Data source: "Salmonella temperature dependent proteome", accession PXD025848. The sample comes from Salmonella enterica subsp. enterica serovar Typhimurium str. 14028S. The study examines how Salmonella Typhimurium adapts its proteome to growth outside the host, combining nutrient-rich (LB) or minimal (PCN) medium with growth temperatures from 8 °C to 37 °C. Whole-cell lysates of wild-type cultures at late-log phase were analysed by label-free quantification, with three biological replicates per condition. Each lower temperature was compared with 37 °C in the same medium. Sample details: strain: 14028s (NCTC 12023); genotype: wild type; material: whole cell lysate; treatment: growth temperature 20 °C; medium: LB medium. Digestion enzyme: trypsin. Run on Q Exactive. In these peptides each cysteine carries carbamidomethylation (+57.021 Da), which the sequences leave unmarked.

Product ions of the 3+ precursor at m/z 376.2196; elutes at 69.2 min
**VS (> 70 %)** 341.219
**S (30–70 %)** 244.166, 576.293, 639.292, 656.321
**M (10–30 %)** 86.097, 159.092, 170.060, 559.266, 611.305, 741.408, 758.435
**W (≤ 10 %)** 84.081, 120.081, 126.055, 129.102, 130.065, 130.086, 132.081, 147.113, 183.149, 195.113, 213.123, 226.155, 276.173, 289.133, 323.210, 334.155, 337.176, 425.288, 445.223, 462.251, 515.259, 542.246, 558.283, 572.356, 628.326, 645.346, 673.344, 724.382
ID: WFKNPIPPK 99%
Chemical formula: C57H83N13O11
Error: +3.1 ppm
Intensity explained: 68%
Observed mass: 1125.637 Da
Assigned peaks: immonium K-NH3 (84.081); immonium L/I (86.097); immonium F (120.081); y1-H2O+ (129.102); y1-NH3+ (130.086); y1+ (147.113); immonium W (159.092); int. PP (195.113); y2-H2O+ (226.155); y2+ (244.166); int. FK (276.173); y3-H2O+ (323.210); b2+ (334.155); b5++ (337.176); y3+ (341.219); b3-NH3+ (445.223); b3+ (462.251); b4-H2O+ (558.283); b4-NH3+ (559.266); b4+ (576.293); b5-NH3+ (656.321); b5+ (673.344)